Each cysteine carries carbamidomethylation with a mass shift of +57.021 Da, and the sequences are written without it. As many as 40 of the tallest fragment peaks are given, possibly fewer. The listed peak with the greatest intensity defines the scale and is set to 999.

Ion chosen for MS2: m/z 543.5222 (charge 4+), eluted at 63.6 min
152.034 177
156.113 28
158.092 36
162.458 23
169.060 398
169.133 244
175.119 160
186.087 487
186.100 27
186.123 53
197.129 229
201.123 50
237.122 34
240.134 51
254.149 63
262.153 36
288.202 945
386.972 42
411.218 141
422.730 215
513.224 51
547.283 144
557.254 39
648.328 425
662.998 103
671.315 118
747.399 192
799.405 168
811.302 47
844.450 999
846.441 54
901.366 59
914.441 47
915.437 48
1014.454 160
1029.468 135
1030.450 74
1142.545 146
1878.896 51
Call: GQLDDSRPSNEKPVTGSDLR 90%
Chemical formula: C88H147N29O35 | Precursor mass error: -0.8 ppm | Neutral mass: 2170.060 Da
Peak identities:
  175.119 y1
  288.202 y2
  547.283 y5
  648.328 y6
  747.399 y7
  844.450 y8
  422.730 y8++
  186.087 b2
  237.122 y4-NH3++
  169.060 b2-NH3
  158.092 a2
  169.133 internal-PV-CO
  197.129 internal-PV
  201.123 internal-VT
  557.254 internal-PVTGSD

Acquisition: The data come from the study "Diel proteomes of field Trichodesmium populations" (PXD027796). Conditions of this sample: organism: Trichodesmium; material: colonies of mixed morphology; setting: open ocean surface, subtropical Atlantic; extract: SDS protein extract, tryptic digest. The proteins had been digested by trypsin. MS/MS acquired on Q Exactive HF.